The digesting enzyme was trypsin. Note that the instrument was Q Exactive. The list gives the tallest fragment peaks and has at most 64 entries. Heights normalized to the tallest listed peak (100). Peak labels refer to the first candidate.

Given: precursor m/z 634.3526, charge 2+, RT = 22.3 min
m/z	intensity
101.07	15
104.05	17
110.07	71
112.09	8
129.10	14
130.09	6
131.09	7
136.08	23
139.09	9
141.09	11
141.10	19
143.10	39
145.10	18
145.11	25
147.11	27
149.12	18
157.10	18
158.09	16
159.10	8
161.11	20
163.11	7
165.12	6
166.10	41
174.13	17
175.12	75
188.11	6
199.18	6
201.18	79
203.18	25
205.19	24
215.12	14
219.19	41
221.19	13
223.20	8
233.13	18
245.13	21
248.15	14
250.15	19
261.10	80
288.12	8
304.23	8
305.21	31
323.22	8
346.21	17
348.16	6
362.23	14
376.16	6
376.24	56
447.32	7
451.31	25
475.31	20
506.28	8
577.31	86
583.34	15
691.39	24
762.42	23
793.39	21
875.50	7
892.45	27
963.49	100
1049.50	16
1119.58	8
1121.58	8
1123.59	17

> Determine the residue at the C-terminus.
R (arginine).

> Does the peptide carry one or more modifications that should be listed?
Yes, namely an iTRAQ 8-plex tag on the N-terminus.

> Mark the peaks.
175.12 y1, 506.28 y4, 577.31 y5, 793.39 y7, 892.45 y8, 376.24 b1, 475.31 b2, 691.39 b4, 762.42 b5, 875.50 b6, 158.09 y1-NH3, 245.13 y2-NH3, 376.16 y3-NH3, 447.32 a2, 288.12 TDA internal, 104.05 Imm-M, 112.09 Imm-R-NH3

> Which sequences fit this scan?
* (+304.21)-AVTDAIMSR (prob. 99%)

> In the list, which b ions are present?
b1, b2, b4, b5 and b6.

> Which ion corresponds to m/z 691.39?
The m/z 691.39 peak is b4, meaning the first 4 residues (AVTD), charge 1+.